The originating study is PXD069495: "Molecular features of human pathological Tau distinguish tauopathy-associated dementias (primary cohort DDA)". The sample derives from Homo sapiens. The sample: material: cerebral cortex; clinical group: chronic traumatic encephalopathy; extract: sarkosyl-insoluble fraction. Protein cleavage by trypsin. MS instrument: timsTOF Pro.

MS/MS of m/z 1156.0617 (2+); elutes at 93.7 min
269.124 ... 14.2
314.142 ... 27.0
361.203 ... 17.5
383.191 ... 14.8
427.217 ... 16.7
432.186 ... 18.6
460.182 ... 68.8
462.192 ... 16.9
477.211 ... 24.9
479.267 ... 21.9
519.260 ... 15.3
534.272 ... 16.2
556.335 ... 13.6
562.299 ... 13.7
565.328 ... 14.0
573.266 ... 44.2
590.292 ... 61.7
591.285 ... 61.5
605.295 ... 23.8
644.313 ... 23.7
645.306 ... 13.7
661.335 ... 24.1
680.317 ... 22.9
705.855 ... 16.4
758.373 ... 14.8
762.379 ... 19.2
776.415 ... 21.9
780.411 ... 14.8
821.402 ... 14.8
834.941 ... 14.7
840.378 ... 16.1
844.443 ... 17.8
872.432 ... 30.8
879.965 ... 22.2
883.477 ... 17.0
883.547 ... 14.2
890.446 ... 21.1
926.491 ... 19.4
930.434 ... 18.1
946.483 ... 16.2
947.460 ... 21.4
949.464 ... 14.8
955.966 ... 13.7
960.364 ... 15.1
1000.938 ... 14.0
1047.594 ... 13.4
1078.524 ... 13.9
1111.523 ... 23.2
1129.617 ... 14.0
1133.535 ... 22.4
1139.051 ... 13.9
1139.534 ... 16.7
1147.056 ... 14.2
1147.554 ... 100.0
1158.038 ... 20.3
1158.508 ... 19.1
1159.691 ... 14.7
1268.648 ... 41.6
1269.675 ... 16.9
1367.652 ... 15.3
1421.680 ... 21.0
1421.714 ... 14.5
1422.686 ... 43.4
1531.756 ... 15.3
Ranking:
* QNAYIATQGPLPETM[+15.9949]GDFWR: very likely, 90%
Modified residues: oxidation on M15
Chemical formula: C103H151N27O32S
Calculated monoisotopic mass: 2310.0739 Da
Mass error: +15.1 ppm
Cleavages seen: 9 of 19
Protein match: Receptor-type tyrosine-protein phosphatase F (PTPRF, P10586)
Position in protein: 1417-1436
Organism: Homo sapiens
Precursor neutral mass: 2310.109 Da
Order not fixed by the main ion series: Q1-A3, P10-M15, G16-F18, W19-R20
What each peak is:
314.14 b3
361.20 y2
460.18 b4-NH3
477.21 b4
562.30 a5
573.27 b5-NH3
590.29 b5
605.30 y4-H2O
644.31 b6-NH3
661.34 b6
680.32 y5
762.38 b7
872.43 b8-H2O
890.45 b8
930.43 b9-NH3
947.46 b9
1147.06 parent-H2O^2
1147.55 parent-NH3^2